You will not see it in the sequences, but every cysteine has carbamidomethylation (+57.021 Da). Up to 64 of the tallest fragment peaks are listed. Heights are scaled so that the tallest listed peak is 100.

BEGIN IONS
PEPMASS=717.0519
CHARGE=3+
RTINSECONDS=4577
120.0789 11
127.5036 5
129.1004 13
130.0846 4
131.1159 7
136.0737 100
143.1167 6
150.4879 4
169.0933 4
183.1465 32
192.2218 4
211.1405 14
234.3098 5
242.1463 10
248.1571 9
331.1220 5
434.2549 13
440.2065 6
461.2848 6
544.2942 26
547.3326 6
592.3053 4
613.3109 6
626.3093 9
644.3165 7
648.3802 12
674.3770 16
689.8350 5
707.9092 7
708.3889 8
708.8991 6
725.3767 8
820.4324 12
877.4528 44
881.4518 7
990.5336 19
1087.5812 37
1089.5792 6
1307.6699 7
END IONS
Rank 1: LQDSVTVVGYPLGGDTISVTK 99%
Mods: none | Monoisotopic mass: 2148.1314 Da | Matched intensity: 78% | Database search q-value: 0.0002 | Neutral mass: 2148.134 Da
Annotated peaks:
mz,ion
129.1004,y(1)-H2O
130.0846,y(1)-NH3
136.0737,immonium Y
183.1465,internal-PL-CO
211.1405,internal-PL
242.1463,b(2)
248.1571,y(2)
331.1220,internal-QDS
434.2549,y(4)
440.2065,internal-PLGGD
544.2942,y(11)^2
547.3326,y(5)
626.3093,b(6)-H2O
644.3165,b(6)
648.3802,y(6)
725.3767,b(7)-H2O
820.4324,y(8)
877.4528,y(9)
881.4518,b(9)-H2O
990.5336,y(10)
1087.5812,y(11)
1307.6699,y(13)

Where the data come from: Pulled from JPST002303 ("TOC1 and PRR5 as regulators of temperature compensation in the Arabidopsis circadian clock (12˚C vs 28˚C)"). This one is from Arabidopsis thaliana. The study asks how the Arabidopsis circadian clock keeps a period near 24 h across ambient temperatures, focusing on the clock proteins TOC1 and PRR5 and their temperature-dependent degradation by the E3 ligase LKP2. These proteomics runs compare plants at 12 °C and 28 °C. Proteolytic enzyme: trypsin. Setup: Orbitrap Exploris 480, HCD.